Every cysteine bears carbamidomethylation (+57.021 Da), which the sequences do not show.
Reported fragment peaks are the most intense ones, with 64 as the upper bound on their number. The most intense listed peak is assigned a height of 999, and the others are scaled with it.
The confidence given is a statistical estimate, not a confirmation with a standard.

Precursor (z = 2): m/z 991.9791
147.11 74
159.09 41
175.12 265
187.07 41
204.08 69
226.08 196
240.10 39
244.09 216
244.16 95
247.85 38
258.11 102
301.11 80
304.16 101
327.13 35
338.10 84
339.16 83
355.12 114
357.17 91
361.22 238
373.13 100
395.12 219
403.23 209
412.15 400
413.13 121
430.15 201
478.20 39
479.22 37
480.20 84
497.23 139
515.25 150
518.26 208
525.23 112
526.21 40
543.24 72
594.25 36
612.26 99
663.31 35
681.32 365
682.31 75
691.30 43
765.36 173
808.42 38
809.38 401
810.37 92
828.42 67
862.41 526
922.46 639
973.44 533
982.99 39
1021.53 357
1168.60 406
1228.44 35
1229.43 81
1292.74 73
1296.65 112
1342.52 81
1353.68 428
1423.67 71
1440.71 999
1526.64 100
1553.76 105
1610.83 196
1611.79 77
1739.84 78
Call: ENEGISGQFVLQYDVER - 99%
Chemical formula: C86H131N23O31
Mass error: +2.8 ppm
Backbone bonds with an ion: 15 of 16
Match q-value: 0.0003
Protein match: Inter-alpha-trypsin inhibitor heavy chain H4-like (PSYICH_LOCUS14615, A0A9P0D959)
Position in protein: 284-300
Peak assignments:
147.11 74 none
159.09 41 none
175.12 265 y1
187.07 41 internal EG
204.08 69 none
226.08 196 b2-18
240.10 39 none
244.09 216 b2
244.16 95 none
247.85 38 none
258.11 102 none
301.11 80 internal NEG
304.16 101 y2
327.13 35 none
338.10 84 none
339.16 83 none
355.12 114 b3-18
357.17 91 none
361.22 238 none
373.13 100 b3
395.12 219 none
403.23 209 y3
412.15 400 b4-18
413.13 121 b4-17
430.15 201 b4
478.20 39 none
479.22 37 none
480.20 84 none
497.23 139 none
515.25 150 a5
518.26 208 y4
525.23 112 b5-18
526.21 40 b5-17
543.24 72 b5
594.25 36 none
612.26 99 b6-18
663.31 35 y5-18
681.32 365 y5
682.31 75 none
691.30 43 none
765.36 173 none
808.42 38 none
809.38 401 y6
810.37 92 none
828.42 67 none
862.41 526 none
922.46 639 y7
973.44 533 none
982.99 39 precursor-18^2+
1021.53 357 y8
1168.60 406 y9
1228.44 35 none
1229.43 81 none
1292.74 73 none
1296.65 112 y10
1342.52 81 none
1353.68 428 y11
1423.67 71 y12-17
1440.71 999 y12
1526.64 100 none
1553.76 105 none
1610.83 196 y14
1611.79 77 none
1739.84 78 y15

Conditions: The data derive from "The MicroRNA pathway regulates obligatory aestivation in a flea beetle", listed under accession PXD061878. This one is from Psylliodes chrysocephalus. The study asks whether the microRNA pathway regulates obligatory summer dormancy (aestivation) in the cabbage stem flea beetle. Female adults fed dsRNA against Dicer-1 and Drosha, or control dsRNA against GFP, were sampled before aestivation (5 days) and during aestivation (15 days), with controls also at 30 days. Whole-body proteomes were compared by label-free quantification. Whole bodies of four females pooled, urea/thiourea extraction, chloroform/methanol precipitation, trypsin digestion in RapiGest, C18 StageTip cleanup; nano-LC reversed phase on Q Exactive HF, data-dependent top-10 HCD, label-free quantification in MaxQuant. Conditions of this sample: material: whole body, adult females (pool of 4). Proteolysis was carried out with trypsin. The experiment used HCD for fragmentation.